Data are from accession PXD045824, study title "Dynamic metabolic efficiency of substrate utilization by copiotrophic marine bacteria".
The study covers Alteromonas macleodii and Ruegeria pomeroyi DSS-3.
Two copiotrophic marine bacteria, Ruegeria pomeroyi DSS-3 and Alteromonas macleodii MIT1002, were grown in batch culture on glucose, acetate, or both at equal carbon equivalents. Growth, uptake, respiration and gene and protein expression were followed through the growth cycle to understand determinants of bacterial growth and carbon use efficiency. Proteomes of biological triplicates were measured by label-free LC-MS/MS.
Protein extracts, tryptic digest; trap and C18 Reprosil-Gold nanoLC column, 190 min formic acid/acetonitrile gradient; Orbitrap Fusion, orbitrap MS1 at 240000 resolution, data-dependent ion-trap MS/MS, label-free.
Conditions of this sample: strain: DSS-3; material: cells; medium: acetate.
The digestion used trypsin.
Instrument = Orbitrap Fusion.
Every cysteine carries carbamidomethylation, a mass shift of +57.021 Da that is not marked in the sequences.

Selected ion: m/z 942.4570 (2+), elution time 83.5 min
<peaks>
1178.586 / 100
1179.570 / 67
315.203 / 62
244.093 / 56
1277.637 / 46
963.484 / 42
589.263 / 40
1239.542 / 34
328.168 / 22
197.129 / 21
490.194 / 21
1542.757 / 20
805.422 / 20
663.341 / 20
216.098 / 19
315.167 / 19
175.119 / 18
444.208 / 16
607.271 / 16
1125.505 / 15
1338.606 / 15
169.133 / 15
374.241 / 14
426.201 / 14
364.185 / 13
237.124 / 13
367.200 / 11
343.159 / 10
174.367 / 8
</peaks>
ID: GGEVTYVSQSAAASFNPAK
Conf.: very strong, 99%
PTMs: none
Formula: C82H126N22O29
Theoretical neutral mass: 1882.9061 Da
Precursor error: -3.5 ppm
Share of listed intensity explained: 63%
Cleavages seen: 9 of 18
Protein: Peptide/nickel/opine uptake family ABC transporter, ATP-binding protein (SPO2998, Q5LP52)
Species: Ruegeria pomeroyi
Ion assignments: a3 = 216.10, b3 = 244.09, a4 = 315.17, y3 = 315.20, b4 = 343.16, internal-VTY = 364.19, b5-H2O = 426.20, b5 = 444.21, b6-H2O = 589.26, b6 = 607.27, y6 = 663.34, y8 = 805.42, y10 = 963.48, y12 = 1178.59, y13 = 1277.64